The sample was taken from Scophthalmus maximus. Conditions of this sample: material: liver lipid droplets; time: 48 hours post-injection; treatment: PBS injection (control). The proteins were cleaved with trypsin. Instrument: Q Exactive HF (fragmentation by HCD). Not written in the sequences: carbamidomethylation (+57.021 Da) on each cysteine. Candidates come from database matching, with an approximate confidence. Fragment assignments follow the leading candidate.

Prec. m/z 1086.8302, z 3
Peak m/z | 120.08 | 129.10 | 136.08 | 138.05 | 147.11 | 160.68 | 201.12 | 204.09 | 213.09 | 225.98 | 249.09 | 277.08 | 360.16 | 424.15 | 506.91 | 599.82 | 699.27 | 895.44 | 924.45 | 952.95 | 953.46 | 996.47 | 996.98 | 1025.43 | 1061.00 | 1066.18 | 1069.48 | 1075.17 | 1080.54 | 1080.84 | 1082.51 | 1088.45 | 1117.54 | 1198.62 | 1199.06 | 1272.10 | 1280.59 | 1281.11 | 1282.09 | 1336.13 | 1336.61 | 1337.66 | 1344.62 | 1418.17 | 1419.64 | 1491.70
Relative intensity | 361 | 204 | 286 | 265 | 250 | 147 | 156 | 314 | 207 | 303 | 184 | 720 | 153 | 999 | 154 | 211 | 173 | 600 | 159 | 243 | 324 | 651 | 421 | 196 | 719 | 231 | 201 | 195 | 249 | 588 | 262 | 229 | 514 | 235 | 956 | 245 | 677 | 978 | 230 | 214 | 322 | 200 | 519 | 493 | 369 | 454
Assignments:
* 147.11 = y1
* 895.44 = y16²⁺
* 952.95 = y17²⁺
* 996.47 = y18²⁺
* 1061.00 = y19²⁺
* 1117.54 = y20²⁺
* 1199.06 = y21²⁺
* 1280.59 = y22²⁺
* 1344.62 = y23²⁺
* 1418.17 = y24²⁺
* 1491.70 = y25²⁺
* 277.08 = b2
* 424.15 = b3
* 699.27 = b5
* 1025.43 = b7
* 129.10 = y1-H2O
* 1272.10 = y22-NH3²⁺
* 1336.13 = y23-NH3²⁺
* 213.09 = b2-CH4SO
* 249.09 = a2
* 1080.84 = precursor-H2O³⁺
* 120.08 = imm F
* 136.08 = imm Y
Assignment: M[+15.9949]EFFQYYIESN[+0.9840]GSRPSADEENKMDLLK (confidence 85%)
Mods: oxidation on M1 and deamidation on N11
Elemental formula: C142H212N34O50S2
Calculated mass: 3257.4533 Da
Share of listed intensity explained: 62%
Bond coverage: 11 of 26
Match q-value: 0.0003